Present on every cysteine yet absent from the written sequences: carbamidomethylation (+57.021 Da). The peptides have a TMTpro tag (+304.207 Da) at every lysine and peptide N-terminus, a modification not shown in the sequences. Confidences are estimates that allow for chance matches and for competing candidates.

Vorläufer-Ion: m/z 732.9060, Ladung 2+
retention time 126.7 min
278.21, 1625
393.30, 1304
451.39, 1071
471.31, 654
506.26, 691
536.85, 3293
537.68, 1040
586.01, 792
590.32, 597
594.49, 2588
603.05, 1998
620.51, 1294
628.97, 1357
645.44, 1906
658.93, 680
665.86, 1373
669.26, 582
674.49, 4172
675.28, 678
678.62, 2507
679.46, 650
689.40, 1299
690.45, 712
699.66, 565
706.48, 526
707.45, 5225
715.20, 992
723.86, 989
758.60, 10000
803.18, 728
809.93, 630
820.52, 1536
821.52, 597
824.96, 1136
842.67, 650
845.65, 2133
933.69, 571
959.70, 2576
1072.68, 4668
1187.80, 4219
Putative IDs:
#1 LNIISNLDCV 0.99
Matched intensity: 58%
Backbone bonds with an ion: 7 of 9
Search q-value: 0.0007
Precursor neutral mass: 1463.797 Da
Residues the ladder does not order: L1-N2, C9-V10
Ion assignments: y(2) = 278.21 | y(3) = 393.30 | y(4) = 506.26 | y(5) = 620.51 | y(6) = 707.45 | y(7) = 820.52 | y(8) = 933.69 | b(3) = 645.44 | b(4) = 758.60 | b(5) = 845.65 | b(6) = 959.70 | b(7) = 1072.68 | b(8) = 1187.80 | y(6)-H2O = 689.40 | prec-H2O 2+ = 723.86 | y(7) 13C = 821.52

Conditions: Species of origin: Mus musculus. Digestion protease: trypsin. Fragmentation by CID; spectra measured on Orbitrap Eclipse. Fragments were measured at unit resolution, so match them within 0.5 m/z.